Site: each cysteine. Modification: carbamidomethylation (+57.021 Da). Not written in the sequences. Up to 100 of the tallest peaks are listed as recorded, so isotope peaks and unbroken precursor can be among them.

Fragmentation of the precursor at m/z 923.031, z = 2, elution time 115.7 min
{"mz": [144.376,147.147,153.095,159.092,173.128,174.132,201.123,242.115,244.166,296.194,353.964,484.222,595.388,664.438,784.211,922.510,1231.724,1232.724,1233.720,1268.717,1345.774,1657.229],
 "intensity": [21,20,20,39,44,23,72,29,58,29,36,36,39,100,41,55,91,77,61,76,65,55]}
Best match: TVLWNPEDLIPLPIPK
Estimated probability: 0.90
Other possibilities: none found
Chemical formula: C89H141N19O23; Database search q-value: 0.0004; From protein: Zinc finger CCCH domain-containing protein 4 (Zc3h4, Q6ZPZ3); Position in protein: 983-998; Organism: Mus musculus; Observed mass: 1844.047 Da
Matched peaks: 244.166 -> y2 +PK, 664.438 -> y6, 1231.724 -> y11, 1345.774 -> y12 +N, 201.123 -> b2 +TV, 296.194 -> b3-H2O, 173.128 -> a2, 159.092 -> Imm-W, 1232.724 -> y11+i, 1233.720 -> y11+2i

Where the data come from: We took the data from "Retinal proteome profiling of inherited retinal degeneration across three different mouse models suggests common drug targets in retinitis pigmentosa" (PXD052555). Organism: Mus musculus. Sample conditions: material: retina; genotype: Pde6b rd10 homozygous; health: retinitis pigmentosa model; time: postnatal day 38; setting: dark rearing to postnatal day 28, then cyclic light rearing for 9 days; sex: female. Cleaved with trypsin. MS instrument: Q Exactive | fragmentation: HCD.